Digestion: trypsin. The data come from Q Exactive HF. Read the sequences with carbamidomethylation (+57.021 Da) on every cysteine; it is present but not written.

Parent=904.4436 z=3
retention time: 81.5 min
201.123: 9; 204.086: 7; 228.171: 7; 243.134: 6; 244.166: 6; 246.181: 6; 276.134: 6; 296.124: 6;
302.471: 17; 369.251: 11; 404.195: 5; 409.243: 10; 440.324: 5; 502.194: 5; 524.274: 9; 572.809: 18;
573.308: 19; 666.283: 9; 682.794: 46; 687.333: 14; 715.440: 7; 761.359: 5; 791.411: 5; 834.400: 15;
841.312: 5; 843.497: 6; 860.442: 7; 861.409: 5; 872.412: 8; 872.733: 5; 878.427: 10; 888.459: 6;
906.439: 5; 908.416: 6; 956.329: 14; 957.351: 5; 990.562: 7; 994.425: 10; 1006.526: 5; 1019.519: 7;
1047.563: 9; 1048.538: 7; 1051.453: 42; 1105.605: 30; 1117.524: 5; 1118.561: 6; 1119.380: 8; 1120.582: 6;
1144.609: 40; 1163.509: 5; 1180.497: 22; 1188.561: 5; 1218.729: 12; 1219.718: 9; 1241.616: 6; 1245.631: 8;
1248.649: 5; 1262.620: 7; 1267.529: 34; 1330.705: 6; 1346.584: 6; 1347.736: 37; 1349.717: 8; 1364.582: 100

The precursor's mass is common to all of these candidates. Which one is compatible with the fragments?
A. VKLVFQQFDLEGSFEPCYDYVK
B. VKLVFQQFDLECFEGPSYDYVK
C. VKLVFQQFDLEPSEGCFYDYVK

Candidate C. Matched b and y ions: 13 for A, 13 for B and 17 for C.

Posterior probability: 99%
Fragment matches: 228.171 b2, 243.134 LE internal, 246.181 y2, 276.134 FQ internal, 404.195 FQQ internal, 409.243 y3, 440.324 b4, 524.274 y4, 682.794 y11 2+, 687.333 y5, 715.440 b6, 834.400 y6, 843.497 b7, 994.425 y7, 1051.453 y8, 1105.605 b9, 1180.497 y9, 1267.529 y10, 1330.705 b11-NH3, 1346.584 y11-H2O, 1347.736 b11, 1364.582 y11